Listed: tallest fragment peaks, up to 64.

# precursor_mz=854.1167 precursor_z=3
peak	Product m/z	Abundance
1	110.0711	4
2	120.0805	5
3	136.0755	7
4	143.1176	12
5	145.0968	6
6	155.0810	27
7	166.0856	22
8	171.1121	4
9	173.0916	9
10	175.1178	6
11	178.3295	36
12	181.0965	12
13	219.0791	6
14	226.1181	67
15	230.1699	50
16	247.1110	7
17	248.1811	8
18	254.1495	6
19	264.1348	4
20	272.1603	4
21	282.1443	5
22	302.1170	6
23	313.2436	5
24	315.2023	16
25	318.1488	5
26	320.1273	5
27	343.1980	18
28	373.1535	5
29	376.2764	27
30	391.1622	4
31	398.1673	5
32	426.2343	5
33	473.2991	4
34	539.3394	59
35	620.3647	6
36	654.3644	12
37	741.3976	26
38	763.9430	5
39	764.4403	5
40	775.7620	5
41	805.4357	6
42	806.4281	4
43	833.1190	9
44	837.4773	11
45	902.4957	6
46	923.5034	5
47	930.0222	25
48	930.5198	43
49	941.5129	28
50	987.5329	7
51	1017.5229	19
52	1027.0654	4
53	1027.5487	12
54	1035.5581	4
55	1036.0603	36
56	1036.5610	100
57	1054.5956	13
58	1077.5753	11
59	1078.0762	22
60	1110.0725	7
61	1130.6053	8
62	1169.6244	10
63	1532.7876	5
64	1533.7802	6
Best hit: ATAVM(ox)PDGQFK(tmt)DISLSDYK(tmt)
Est. probability: 99%
Other possibilities: none in contention
Mods: oxidation on M5, a TMT 6/10/11-plex tag on K11 and a TMT 6/10/11-plex tag on K19
Formula: C108[13C]8H184N24[15N]2O36S
Precursor mass error: -0.5 ppm
Share of listed intensity explained: 64%
Source protein: Peroxiredoxin-1 (PRDX1, Q06830)
Residues: 17-35
Organism: Homo sapiens
Residues the ladder does not order: A1-T2, A3-V4, G8-Q9, S14-L15
Labelled peaks: 226.1181 b3-H2O | 539.3394 y2 | 230.1699 cleaved tag | 930.5198 y12++ 13C | 1036.0603 y14++ | 941.5129 y6 | 155.0810 b2-H2O | 376.2764 y1 | 741.3976 y4 | 930.0222 y12++ | 343.1980 b4 | 315.2023 a4 | 1054.5956 y7 | 1027.5487 y14-NH3++ | 143.1176 internal-AV-CO | 654.3644 y3 | 837.4773 y10++ | 1169.6244 y8 | 173.0916 b2 | 987.5329 y13++ | 247.1110 internal-VM(ox) | 136.0755 immonium Y | 254.1495 internal-TAV-H2O | 145.0968 a2 | 902.4957 internal-PDGQFK(tmt) | 620.3647 internal-FK(tmt)D | 426.2343 b5-CH4SO | 398.1673 internal-PDGQ | 923.5034 y6-H2O | 764.4403 y9++ 13C | 318.1488 internal-AVM(ox) | 763.9430 y9++ | 120.0805 immonium F | 171.1121 internal-AV | 272.1603 internal-TAV | 1027.0654 y14-H2O++

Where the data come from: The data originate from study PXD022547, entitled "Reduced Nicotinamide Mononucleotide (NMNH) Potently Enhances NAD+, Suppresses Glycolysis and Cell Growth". The analysed material came from Homo sapiens. Experimental condition: material: cultured cells. Proteins were digested with trypsin. The mass spectrometer used was Orbitrap Fusion Lumos, with HCD as the fragmentation method.